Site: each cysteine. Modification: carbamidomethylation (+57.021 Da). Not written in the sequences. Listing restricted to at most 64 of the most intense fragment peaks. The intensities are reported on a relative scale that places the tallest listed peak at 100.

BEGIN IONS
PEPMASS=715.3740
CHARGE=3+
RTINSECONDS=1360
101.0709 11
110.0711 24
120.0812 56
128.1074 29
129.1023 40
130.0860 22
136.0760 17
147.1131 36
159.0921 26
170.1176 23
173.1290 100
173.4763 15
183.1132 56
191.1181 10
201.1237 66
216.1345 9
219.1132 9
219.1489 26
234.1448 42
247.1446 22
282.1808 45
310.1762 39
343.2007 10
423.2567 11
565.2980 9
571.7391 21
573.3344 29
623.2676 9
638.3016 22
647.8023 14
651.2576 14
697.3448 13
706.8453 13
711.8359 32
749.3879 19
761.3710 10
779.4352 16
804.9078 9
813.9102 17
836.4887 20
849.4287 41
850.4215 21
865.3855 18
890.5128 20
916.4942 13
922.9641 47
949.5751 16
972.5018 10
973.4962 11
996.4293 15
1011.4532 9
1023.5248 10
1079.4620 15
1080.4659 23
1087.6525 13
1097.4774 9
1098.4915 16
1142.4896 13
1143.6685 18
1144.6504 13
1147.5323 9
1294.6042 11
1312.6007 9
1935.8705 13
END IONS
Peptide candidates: {"VTVFAEGCHGHLAK(+86.04)QLYK": "likely"}
Interpreted peaks: 101.0709 is Q immonium, 110.0711 is H immonium, 120.0812 is F immonium, 129.1023 is y1-H2O, 130.0860 is y1-NH3, 136.0760 is Y immonium, 147.1131 is y1, 173.1290 is a2, 183.1132 is b2-H2O, 191.1181 is internal-FA-CO, 201.1237 is b2, 219.1132 is internal-FA, 219.1489 is internal-VF-CO, 247.1446 is internal-VF, 282.1808 is b3-H2O, 310.1762 is y2, 343.2007 is internal-K(+86.04)Q, 423.2567 is y3, 749.3879 is y12^2, 804.9078 is y13-H2O^2, 813.9102 is y13^2, 836.4887 is y6, 849.4287 is y14^2, 922.9641 is y15^2, 949.5751 is y7, 972.5018 is y16^2, 1143.6685 is y9

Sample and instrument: Derived from Mus musculus. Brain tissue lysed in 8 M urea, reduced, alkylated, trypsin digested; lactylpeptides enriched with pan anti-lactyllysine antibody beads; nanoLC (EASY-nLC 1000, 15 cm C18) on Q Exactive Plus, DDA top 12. The digest was prepared with trypsin. Spectra were recorded on Q Exactive Plus using HCD fragmentation.